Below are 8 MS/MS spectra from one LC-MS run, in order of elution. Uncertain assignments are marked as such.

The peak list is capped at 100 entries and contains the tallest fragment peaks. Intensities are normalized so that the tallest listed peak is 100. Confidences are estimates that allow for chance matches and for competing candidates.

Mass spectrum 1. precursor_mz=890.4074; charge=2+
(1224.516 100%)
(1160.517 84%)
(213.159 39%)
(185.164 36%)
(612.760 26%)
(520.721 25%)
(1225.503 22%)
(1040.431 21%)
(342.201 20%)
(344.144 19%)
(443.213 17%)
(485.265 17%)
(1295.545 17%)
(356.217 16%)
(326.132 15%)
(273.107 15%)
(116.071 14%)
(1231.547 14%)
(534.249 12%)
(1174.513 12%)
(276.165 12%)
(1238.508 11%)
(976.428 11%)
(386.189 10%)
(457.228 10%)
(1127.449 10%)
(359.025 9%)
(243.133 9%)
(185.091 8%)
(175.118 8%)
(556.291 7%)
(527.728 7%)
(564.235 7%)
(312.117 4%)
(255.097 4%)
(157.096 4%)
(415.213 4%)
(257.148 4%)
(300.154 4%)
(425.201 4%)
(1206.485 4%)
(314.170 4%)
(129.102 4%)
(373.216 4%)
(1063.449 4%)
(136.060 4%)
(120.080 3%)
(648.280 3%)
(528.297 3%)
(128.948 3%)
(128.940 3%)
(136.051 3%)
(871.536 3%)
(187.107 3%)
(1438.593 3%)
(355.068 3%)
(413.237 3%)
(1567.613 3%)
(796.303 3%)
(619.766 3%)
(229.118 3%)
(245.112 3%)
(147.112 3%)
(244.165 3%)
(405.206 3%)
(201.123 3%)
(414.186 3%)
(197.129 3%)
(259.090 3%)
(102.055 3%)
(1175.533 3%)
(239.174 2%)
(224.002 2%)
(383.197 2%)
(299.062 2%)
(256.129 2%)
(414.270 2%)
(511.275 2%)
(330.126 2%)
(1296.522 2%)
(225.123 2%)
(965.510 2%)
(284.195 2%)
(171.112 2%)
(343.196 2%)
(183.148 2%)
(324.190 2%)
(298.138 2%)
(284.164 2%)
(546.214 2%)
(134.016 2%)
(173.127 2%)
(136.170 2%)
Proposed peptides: {"VIEE[+14.0157]APSPFM[+15.9949]DEETR": "85%"}
Modifications: methylation on E4 and oxidation on M10
Precursor mass error: -1.7 ppm
Cleavages seen: 11 of 14
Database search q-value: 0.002
Neutral mass: 1778.800 Da
Residues whose order the peaks leave open: V1-I2, P8-F9, M10-D11
Peak labels:
imm E: 102.055
imm F: 120.080
int. PS-CO: 157.096
y1: 175.118
int. PS: 185.091
a2: 185.164
b2: 213.159
int. IE-H2O: 225.123
int. IE: 243.133
int. EE[+14.0157]-CO: 245.112
int. EE[+14.0157]-H2O: 255.097
int. APS: 256.129
int. EE: 259.090
int. EE[+14.0157]: 273.107
y2: 276.165
b3-H2O: 324.190
int. EE[+14.0157]A-H2O: 326.132
b3: 342.201
int. EE[+14.0157]A: 344.144
int. IEE[+14.0157]: 386.189
y3: 405.206
int. IEE[+14.0157]A: 457.228
y8^2: 520.721
a5: 528.297
y4: 534.249
b5: 556.291
y9^2: 564.235
y10^2: 612.760
y11^2: 648.280
y6: 796.303
y8-CH4SO: 976.428
y8: 1040.431
y9: 1127.449
y10-CH4SO: 1160.517
y10: 1224.516
y11-CH4SO: 1231.547
y11: 1295.545
y12: 1438.593

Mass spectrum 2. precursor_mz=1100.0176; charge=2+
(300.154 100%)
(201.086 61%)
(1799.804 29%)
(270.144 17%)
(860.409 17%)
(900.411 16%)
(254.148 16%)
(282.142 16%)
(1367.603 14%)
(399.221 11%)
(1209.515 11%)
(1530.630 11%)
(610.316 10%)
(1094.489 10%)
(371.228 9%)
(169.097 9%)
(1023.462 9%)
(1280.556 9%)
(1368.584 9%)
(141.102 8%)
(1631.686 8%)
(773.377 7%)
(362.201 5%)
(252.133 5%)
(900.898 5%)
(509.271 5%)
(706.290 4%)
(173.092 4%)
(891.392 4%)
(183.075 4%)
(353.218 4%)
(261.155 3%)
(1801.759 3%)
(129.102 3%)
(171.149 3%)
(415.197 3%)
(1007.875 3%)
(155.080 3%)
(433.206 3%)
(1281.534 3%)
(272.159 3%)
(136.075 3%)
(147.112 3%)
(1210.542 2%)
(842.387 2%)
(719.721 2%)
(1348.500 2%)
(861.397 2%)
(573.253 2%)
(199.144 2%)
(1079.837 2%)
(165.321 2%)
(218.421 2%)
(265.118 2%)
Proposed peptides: {"EAVVPATYSADAYSYTFTNK via the M+1 peak": "99%"}
Modifications: none
Cleavages seen: 12 of 19
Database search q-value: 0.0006
Neutral mass: 2198.021 Da (M+1 peak)
Residues whose order the peaks leave open: E1-A2, P5-Y8, S9-A12
Peak labels:
y1-H2O: 129.102
imm Y: 136.075
int. PA-CO: 141.102
y1: 147.112
int. PA: 169.097
int. VV-CO: 171.149
a2: 173.092
b2-H2O: 183.075
int. VV: 199.144
b2: 201.086
int. PAT-H2O: 252.133
y2: 261.155
int. TY: 265.118
int. PAT: 270.144
a3: 272.159
b3-H2O: 282.142
b3: 300.154
y3: 362.201
a4: 371.228
b4: 399.221
int. PATY: 433.206
y4: 509.271
y5: 610.316
y6: 773.377
y7: 860.409
y16-H2O^2: 891.392
y16^2: 900.411
y8: 1023.462
y12: 1367.603
y16: 1799.804

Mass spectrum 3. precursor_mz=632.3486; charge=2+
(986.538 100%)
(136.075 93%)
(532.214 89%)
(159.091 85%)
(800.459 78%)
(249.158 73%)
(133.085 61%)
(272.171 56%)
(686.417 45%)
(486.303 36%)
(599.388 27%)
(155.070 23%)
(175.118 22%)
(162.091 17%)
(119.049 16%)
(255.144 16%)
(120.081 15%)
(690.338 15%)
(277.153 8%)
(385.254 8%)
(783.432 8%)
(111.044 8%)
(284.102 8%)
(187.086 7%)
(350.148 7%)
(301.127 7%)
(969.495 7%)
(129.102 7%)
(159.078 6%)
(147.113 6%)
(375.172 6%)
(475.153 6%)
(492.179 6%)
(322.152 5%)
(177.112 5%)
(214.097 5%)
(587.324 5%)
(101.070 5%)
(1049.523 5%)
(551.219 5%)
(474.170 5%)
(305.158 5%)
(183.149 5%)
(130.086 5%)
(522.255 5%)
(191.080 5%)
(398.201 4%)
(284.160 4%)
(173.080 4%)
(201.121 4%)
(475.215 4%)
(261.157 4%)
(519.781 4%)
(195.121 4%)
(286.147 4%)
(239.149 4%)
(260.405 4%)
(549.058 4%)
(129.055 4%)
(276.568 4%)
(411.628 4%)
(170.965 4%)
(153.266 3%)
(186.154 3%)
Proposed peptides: {"LYWNSLTIPR via the M+1 peak": "99%"}
Modifications: none
Cleavages seen: 8 of 9
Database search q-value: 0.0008
Neutral mass: 1262.683 Da (M+1 peak)
Residues whose order the peaks leave open: L1-Y2
Peak labels:
imm Y: 136.075
imm W: 159.091
y1: 175.118
int. SL: 201.121
a2: 249.158
y2-NH3: 255.144
y2: 272.171
b2: 277.153
int. WN: 301.127
int. YW-CO: 322.152
int. YW: 350.148
y3: 385.254
y4: 486.303
int. YWNS: 551.219
y5: 599.388
y6: 686.417
y7-NH3: 783.432
y7: 800.459
y8: 986.538

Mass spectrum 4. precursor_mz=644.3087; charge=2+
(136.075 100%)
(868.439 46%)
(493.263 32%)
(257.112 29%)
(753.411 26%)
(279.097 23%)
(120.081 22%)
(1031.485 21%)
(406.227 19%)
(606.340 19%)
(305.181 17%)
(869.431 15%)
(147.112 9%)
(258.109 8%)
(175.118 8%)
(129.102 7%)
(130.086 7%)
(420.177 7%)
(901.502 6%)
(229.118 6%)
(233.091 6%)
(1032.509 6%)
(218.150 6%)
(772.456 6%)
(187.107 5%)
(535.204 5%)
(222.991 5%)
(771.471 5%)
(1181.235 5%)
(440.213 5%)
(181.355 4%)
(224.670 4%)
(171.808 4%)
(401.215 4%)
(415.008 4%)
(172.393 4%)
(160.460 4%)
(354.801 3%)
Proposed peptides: {"[+27.9949]-EVYDFLSTSAK": "90%"}
Modifications: formylation on the N-terminus
Precursor mass error: -0.2 ppm
Cleavages seen: 9 of 10
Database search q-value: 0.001
Neutral mass: 1286.603 Da
Residues whose order the peaks leave open: E1-V2
Peak labels:
imm F: 120.081
y1-H2O: 129.102
y1-NH3: 130.086
imm Y: 136.075
y1: 147.112
y2: 218.150
a2: 229.118
b2: 257.112
int. YD: 279.097
y3: 305.181
y4: 406.227
b3: 420.177
y5: 493.263
b4: 535.204
y6: 606.340
y7: 753.411
y8: 868.439
y9: 1031.485

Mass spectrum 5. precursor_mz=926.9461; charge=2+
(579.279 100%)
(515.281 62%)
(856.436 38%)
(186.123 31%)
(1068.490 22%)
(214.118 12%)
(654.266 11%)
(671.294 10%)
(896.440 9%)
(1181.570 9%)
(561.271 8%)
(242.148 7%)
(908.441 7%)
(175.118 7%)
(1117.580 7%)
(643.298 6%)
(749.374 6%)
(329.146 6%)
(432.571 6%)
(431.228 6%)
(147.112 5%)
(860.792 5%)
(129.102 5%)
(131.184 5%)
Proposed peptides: {"NVDDNILGDFGIPTM[+15.9949]SK via the M+1 peak": "99%"}
Modifications: oxidation on M15
Cleavages seen: 8 of 16
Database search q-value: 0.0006
Neutral mass: 1851.878 Da (M+1 peak)
Residues whose order the peaks leave open: N1-V2, D4-I6, G8-D9, G11-I12, P13-S16
Peak labels:
y1-H2O: 129.102
y1: 147.112
a2: 186.123
b2: 214.118
b3: 329.146
y5-CH4SO: 515.281
y5-H2O: 561.271
y5: 579.279
a6: 643.298
b6-NH3: 654.266
b6: 671.294
y7: 749.374
y8: 896.440
y10: 1068.490
y11-CH4SO: 1117.580
y11: 1181.570

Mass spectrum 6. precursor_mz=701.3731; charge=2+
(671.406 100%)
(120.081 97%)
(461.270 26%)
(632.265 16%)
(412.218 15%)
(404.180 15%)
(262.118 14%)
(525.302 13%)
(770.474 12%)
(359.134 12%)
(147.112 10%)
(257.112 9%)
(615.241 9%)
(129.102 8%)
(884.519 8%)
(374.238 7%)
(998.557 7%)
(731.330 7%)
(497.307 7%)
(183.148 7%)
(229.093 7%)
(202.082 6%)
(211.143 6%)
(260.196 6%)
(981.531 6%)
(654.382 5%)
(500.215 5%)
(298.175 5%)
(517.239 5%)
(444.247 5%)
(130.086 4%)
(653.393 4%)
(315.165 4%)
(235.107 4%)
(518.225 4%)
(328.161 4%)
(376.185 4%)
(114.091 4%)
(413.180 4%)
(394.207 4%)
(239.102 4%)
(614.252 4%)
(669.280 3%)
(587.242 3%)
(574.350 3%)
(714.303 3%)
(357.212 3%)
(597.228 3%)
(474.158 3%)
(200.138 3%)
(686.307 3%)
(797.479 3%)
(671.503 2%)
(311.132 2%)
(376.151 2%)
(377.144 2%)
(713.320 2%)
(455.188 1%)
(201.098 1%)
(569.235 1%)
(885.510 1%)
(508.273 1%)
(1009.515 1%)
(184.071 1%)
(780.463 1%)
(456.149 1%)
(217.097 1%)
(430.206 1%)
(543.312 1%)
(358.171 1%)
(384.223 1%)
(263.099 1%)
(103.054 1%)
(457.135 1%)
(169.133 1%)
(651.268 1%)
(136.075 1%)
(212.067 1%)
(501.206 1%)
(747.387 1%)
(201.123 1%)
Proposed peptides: {"[+27.9949]-IDFNNVPISNIK": "80%"}
Neutral mass: 1400.732 Da
Peak labels:
a1: 114.091
imm F: 120.081
y1-H2O: 129.102
y1-NH3: 130.086
y1: 147.112
int. PI-CO: 183.148
int. SN-H2O: 184.071
int. NN-CO: 201.098
int. IS: 201.123
int. SN: 202.082
int. PI: 211.143
int. NN: 229.093
b2-H2O: 239.102
b2: 257.112
y2: 260.196
int. FN: 262.118
int. PIS: 298.175
int. ISN: 315.165
int. NNV: 328.161
y3-NH3: 357.212
y3: 374.238
a3: 376.185
int. DFN: 377.144
b3: 404.180
int. PISN: 412.218
y4-NH3: 444.247
y4: 461.270
b4-H2O: 500.215
b4: 518.225
int. PISNI: 525.302
y5: 574.350
b5-H2O: 614.252
b5-NH3: 615.241
b5: 632.265
y6-H2O: 653.393
y6-NH3: 654.382
y6: 671.406
b6-H2O: 713.320
b6-NH3: 714.303
b6: 731.330
y7: 770.474
y8: 884.519
y9-NH3: 981.531
y9: 998.557

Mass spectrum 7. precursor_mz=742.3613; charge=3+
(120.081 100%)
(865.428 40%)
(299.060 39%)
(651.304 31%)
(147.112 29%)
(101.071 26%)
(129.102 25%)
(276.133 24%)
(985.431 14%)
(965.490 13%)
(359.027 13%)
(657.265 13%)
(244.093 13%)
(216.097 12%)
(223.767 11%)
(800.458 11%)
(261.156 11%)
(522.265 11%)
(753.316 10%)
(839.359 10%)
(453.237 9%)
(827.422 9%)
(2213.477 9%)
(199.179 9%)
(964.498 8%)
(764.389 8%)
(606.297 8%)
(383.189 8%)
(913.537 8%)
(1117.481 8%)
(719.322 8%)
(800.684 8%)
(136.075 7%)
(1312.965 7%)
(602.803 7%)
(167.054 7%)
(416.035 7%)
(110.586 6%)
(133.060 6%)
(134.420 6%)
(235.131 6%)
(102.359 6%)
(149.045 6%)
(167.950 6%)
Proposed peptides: {"IGPDC[+57.0215]NLSQFQVTLENFNK via the M+1 peak": "99%"}
Modifications: carbamidomethylation on C5
Cleavages seen: 10 of 18
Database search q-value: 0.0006
Neutral mass: 2224.062 Da (M+1 peak)
Residues whose order the peaks leave open: I1-D4, C5-N6, L7-Q9, F10-Q11, N16-F17
Peak labels:
imm Q: 101.071
imm F: 120.081
y1-H2O: 129.102
y1: 147.112
int. SQ: 216.097
int. EN: 244.093
y2: 261.156
int. QF: 276.133
b4: 383.189
y4: 522.265
y5: 651.304
b6: 657.265
b7-NH3: 753.316
y6: 764.389
b8-H2O: 839.359
y7: 865.428
y8: 964.498
b9: 985.431

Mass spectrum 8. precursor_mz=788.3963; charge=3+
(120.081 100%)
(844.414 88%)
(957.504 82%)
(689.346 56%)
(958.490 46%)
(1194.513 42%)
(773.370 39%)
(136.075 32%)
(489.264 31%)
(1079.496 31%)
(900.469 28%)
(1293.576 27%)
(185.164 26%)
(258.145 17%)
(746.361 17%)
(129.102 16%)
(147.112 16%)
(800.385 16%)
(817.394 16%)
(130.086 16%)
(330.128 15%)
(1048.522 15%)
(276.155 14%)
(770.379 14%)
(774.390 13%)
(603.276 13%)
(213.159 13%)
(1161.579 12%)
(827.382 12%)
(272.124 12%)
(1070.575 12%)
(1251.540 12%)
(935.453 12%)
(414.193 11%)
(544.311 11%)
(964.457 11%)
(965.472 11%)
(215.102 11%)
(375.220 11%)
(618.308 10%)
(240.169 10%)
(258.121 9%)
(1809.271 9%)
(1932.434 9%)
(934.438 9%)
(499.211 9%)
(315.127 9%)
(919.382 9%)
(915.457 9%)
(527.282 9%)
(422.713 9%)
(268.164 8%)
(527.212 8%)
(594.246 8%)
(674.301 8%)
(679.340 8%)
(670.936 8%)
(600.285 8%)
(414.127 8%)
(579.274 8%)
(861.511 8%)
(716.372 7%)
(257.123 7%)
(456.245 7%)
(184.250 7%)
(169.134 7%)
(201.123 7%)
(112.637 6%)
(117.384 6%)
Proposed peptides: {"[+57.0215]-LPYINDALIVDDFQAENVEK": "65%"}
Neutral mass: 2362.167 Da
Peak labels:
imm F: 120.081
y1-H2O: 129.102
y1-NH3: 130.086
imm Y: 136.075
y1: 147.112
int. IV-CO: 185.164
int. IV: 213.159
int. VD: 215.102
a2: 240.169
y2-H2O: 258.145
b2: 268.164
y2: 276.155
int. AEN: 315.127
int. VDD: 330.128
y3: 375.220
int. INDA: 414.193
y4: 489.264
b4: 544.311
y5-H2O: 600.285
int. PYIND: 603.276
y5: 618.308
y6: 689.346
b6: 773.370
y7-NH3: 800.385
y7: 817.394
b7-NH3: 827.382
b7: 844.414
b8: 957.504
y8: 964.457
y18^2: 1048.522
b9: 1070.575
y9: 1079.496
y10: 1194.513
y11: 1293.576

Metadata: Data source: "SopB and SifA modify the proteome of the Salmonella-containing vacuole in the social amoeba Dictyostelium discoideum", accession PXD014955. The study covers Dictyostelium discoideum and Salmonella enterica subsp. enterica serovar Typhimurium str. 14028S. Vacuole-enriched fractions run on NuPAGE 4-12% gel, each lane cut into 10 slices, reduced, alkylated, in-gel trypsin digestion, C18 desalting; nano-LC (EASY-nLC 1000, 15 cm C18, 30 min gradient) on Q Exactive Plus, DDA top-10 HCD. Sample conditions: fraction: gel slice 4. Cleaved with trypsin. The peptide ions were fragmented by HCD.